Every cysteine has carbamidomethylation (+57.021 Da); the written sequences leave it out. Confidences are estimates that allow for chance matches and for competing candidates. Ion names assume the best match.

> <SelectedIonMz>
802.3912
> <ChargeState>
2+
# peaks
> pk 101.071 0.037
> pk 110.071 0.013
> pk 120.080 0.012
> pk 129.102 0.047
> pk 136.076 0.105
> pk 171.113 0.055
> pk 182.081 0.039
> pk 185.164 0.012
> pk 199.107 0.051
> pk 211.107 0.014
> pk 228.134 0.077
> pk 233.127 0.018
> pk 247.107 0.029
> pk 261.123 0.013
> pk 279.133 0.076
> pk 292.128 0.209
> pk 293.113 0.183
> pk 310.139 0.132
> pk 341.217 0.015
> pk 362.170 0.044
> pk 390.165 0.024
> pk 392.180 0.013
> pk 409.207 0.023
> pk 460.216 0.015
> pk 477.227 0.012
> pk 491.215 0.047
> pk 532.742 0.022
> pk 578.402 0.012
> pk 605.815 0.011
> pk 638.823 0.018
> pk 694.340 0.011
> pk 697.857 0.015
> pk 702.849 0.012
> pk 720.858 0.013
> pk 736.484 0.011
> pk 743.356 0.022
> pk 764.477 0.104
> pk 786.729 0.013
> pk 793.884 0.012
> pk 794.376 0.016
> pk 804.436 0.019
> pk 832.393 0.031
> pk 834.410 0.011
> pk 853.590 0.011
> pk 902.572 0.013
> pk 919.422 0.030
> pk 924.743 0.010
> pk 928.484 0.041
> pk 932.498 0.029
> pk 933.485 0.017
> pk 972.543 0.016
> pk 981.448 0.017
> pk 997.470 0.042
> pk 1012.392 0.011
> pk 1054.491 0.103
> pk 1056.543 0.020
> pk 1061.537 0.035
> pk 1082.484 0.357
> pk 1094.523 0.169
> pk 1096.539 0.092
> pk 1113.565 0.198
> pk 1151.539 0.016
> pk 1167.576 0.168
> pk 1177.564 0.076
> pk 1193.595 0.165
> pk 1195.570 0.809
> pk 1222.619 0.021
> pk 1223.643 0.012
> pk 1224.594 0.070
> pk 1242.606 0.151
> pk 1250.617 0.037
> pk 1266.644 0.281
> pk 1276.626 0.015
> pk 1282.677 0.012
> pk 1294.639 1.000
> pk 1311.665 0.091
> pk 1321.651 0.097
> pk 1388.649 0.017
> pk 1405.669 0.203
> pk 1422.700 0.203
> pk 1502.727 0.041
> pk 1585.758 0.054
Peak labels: 182.081 -> y1 | 310.139 -> y2 | 409.207 -> y3 | 928.484 -> y7 | 1056.543 -> y8 | 1113.565 -> y9 | 1242.606 -> y10 | 1405.669 -> y11 | 1502.727 -> y12 | 199.107 -> b2 | 362.170 -> b3 | 491.215 -> b4 | 832.393 -> b7 | 919.422 -> b8 | 460.216 -> b8++ | 1082.484 -> b9 | 1195.570 -> b10 | 1294.639 -> b11 | 1422.700 -> b12 | 292.128 -> y2-H2O | 293.113 -> y2-NH3 | 392.180 -> y3-NH3 | 1096.539 -> y9-NH3 | 1224.594 -> y10-H2O | 1388.649 -> y11-NH3 | 694.340 -> y11-H2O++ | 743.356 -> y12-NH3++ | 532.742 -> b9-H2O++ | 1177.564 -> b10-H2O | 1276.626 -> b11-H2O | 638.823 -> b11-H2O++ | 702.849 -> b12-H2O++ | 171.113 -> a2 | 1054.491 -> a9 | 1167.576 -> a10 | 1266.644 -> a11 | 228.134 -> internal VQ | 233.127 -> internal PY-CO | 261.123 -> internal PY | 341.217 -> internal LVQ | 390.165 -> internal PYE | 101.071 -> Imm-Q | 136.076 -> Imm-Y
Top hit: TPYEGQRSYLVQY
Certainty: 0.99
Other contenders: n/a
Precursor mass error: +0.0 ppm
Backbone bonds with an ion: 12 of 12
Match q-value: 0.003
Observed mass: 1602.768 Da
Order taken from the database: none

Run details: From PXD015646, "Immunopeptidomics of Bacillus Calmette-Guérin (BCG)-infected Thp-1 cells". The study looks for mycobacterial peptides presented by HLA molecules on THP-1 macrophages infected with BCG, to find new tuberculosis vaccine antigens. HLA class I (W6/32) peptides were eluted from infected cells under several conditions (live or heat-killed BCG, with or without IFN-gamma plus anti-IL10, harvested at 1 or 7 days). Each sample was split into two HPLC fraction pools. The sample: organism: Homo sapiens infected with Mycobacterium bovis BCG; strain: THP-1; material: macrophage-like cells (PMA-differentiated); treatment: infection with BCG-GFP; extract: HLA class I-bound peptides (W6/32 immunoprecipitation); fraction: pooled even HPLC fractions. A protease was not used on the sample before the peptides were measured. Acquisition instrument: Orbitrap Fusion Lumos.